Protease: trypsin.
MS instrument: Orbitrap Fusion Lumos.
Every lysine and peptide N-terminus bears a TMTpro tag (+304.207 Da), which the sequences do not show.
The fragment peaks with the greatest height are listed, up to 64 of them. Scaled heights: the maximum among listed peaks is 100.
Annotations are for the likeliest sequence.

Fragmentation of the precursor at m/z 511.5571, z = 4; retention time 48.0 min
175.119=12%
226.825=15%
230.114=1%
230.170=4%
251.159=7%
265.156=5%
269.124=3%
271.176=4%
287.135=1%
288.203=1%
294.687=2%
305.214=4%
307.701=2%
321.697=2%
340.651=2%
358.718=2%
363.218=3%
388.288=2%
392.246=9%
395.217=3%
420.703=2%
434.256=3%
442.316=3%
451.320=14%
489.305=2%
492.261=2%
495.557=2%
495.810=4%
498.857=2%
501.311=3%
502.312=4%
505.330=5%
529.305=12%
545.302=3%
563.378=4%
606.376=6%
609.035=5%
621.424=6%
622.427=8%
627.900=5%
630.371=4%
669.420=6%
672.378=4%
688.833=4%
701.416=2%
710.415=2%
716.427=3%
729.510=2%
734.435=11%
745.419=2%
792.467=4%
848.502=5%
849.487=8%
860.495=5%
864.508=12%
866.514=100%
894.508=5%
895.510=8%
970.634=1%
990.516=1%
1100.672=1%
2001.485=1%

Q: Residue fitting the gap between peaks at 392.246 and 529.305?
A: Gap 137.059: histidine (H), residue mass 137.059.

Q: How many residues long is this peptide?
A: A total of 9 residues.

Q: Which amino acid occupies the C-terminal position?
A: Lysine, K.

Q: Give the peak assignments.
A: 451.320 [y1 +K], 442.316 [y2^2+ +K], 498.857 [y3^2+ +L], 563.378 [y4^2+ +E], 627.900 [y5^2+ +E], 701.416 [y6^2+ +M[Oxidation]], 392.246 [b1 +S], 529.305 [b2 +H], 265.156 [b2^2+], 321.697 [b3^2+ +L], 395.217 [b4^2+ +M[Oxidation]], 669.420 [y6-CH4SO^2+], 501.311 [a2], 495.557 [prec-CH4SO^4+], 305.214 [intact tag], 495.810 [prec-CH4SO^4+ isotope]

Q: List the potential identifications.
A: SHLM[Oxidation]EELKK - secure

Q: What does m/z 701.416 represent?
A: The signal at m/z 701.416 is annotated y6^2+: the last 6 residues (MEELKK), charge 2+.

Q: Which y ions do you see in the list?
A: y1, y2, y3, y4, y5 and y6.